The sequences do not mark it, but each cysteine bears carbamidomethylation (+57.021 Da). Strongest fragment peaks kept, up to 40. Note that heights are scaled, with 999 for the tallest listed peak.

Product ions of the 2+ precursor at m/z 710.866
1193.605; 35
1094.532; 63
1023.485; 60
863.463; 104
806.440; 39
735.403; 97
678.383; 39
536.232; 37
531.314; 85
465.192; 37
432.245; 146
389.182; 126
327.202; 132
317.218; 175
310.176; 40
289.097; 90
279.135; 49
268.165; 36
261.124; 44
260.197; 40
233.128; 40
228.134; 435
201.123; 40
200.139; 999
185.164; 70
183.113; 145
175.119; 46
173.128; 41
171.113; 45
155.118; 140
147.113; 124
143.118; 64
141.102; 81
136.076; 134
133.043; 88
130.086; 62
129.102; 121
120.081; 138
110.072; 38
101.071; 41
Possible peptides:
1) NIVACGAGFVDGLK (prob. 99%)
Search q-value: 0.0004
Peaks accounted for:
immonium F	120.081
y1-H2O	129.102
y1-NH3	130.086
immonium C(cam)	133.043
int. VA-CO	143.118
y1	147.113
int. VA	171.113
a2	200.139
b2	228.134
y2	260.197
int. ACG	289.097
b3-NH3	310.176
y3	317.218
b3	327.202
y4	432.245
y5	531.314
y6	678.383
y7	735.403
y8	806.440
y9	863.463
y10	1023.485
y11	1094.532
y12	1193.605

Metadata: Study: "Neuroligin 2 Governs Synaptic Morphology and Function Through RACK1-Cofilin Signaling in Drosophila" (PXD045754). Species of origin: Drosophila melanogaster. Recorded for this sample: extract: affinity pull-down. Protease used: trypsin. For these measurements the instrument was Q Exactive and fragmentation was done by HCD.